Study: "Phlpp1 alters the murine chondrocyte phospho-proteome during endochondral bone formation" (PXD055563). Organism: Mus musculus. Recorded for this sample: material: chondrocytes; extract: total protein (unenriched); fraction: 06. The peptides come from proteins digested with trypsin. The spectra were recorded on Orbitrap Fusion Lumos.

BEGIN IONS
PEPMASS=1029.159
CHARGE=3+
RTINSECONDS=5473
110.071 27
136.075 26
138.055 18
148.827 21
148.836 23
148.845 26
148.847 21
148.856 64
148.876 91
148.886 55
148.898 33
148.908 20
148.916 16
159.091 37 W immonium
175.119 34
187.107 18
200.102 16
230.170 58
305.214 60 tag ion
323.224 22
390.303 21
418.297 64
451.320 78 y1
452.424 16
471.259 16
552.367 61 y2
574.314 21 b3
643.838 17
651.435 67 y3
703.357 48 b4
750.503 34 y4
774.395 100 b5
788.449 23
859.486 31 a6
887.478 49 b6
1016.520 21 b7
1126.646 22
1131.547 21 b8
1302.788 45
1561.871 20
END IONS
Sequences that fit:
- (+304.21)-GPDEAIEDGEEGSEDDAEWVVTK(+304.21) [highly likely]
Molecular formula: C119[13C]14H203N27[15N]4O52 | Matched intensity: 43% | Organism: Mus musculus | Stretches of unproven order: G1-D3, G9-W19